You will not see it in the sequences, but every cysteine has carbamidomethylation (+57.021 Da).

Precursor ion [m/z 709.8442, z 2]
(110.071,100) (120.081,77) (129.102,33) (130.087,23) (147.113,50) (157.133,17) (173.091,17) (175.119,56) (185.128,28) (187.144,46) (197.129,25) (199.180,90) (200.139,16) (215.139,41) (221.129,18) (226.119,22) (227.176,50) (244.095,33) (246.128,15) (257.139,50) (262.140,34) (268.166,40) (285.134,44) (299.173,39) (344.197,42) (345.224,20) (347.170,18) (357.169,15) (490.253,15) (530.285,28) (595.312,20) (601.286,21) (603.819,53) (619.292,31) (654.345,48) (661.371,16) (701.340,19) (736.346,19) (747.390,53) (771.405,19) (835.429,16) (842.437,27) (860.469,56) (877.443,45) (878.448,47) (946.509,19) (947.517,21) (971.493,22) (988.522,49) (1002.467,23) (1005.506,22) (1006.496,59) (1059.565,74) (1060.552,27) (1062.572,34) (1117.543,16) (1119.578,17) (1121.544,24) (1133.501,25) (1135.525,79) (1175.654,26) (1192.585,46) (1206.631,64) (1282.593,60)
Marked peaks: y1 +K (147.113) | y6 (771.405) | y7 +A (842.437) | y8 +C (1002.467) | y9 +M (1133.501) | b2 +AT (173.091) | y1-H2O (129.102) | y1-NH3 (130.087) | b3-H2O (268.166) | precursor-NH3^2 (701.340) | Imm-F (120.081)
Ranking:
#1 ATIMCASYVQFK	90%
PTMs: only the fixed ones; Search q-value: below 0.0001; Species: Bos taurus; Observed mass: 1417.674 Da; Order not shown by the fragments: A1-T2, S7-F11

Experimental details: Derived from Bos taurus. The sample: strain: Holstein; material: rumen epithelium. Protease: trypsin. Fragment spectra were generated by HCD and measured on Q Exactive HF.